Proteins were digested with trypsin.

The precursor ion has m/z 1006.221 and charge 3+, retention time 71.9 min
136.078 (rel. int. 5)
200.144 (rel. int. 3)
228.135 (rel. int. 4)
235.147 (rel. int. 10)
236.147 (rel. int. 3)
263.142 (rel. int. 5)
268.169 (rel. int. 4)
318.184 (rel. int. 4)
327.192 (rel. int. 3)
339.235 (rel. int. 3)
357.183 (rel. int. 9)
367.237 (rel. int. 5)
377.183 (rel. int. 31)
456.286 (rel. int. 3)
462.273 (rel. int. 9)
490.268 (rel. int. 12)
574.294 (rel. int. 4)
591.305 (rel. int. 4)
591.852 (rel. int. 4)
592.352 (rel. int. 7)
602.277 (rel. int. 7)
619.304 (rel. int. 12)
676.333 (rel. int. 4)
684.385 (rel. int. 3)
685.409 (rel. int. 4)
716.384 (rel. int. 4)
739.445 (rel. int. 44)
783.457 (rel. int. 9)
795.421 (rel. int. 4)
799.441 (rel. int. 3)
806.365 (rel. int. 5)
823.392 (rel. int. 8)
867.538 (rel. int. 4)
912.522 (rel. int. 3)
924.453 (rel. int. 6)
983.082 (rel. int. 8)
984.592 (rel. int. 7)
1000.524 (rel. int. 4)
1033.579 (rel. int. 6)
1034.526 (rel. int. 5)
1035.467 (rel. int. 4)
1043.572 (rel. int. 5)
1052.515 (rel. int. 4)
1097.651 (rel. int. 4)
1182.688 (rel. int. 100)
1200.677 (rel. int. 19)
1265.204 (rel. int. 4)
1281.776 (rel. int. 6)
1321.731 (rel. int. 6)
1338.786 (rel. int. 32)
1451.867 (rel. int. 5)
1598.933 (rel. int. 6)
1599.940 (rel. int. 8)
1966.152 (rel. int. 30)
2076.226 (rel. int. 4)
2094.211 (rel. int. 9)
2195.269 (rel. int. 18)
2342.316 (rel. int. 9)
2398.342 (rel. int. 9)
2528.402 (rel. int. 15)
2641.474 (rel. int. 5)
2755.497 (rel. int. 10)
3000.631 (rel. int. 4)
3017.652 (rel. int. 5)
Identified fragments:
- 136.078: imm(Y)
- 228.135: internal-NL
- 235.147: a2
- 236.147: a2 isotope
- 263.142: b2
- 268.169: internal-PVA
- 318.184: internal-AVF
- 367.237: internal-PVAV
- 377.183: b3
- 462.273: a4
- 490.268: b4
- 591.305: a5
- 591.852: y11++
- 602.277: b5-NH3
- 619.304: b5
- 676.333: b6
- 739.445: y7
- 806.365: b7-NH3
- 823.392: b7
- 867.538: y8
- 924.453: b8
- 983.082: y19++
- 1000.524: prec-NH3+++
- 1034.526: b9-H2O
- 1035.467: b9-NH3
- 1052.515: b9
- 1097.651: y21++
- 1182.688: y11
- 1281.776: y12
- 1321.731: b25++
- 1338.786: y13
- 1451.867: y14
- 1598.933: y15
- 1599.940: y15 isotope
- 2076.226: y20-NH3
- 2398.342: y23
What it could be:
* YVNLEGFTQPVAVFLGVPFAKPPLGSLR | almost certain
Modifications: none
Formula: C145H222N34O36
Calculated mass: 3015.6586 Da
Bonds covered: 16 of 27
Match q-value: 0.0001
Neutral mass: 3015.641 Da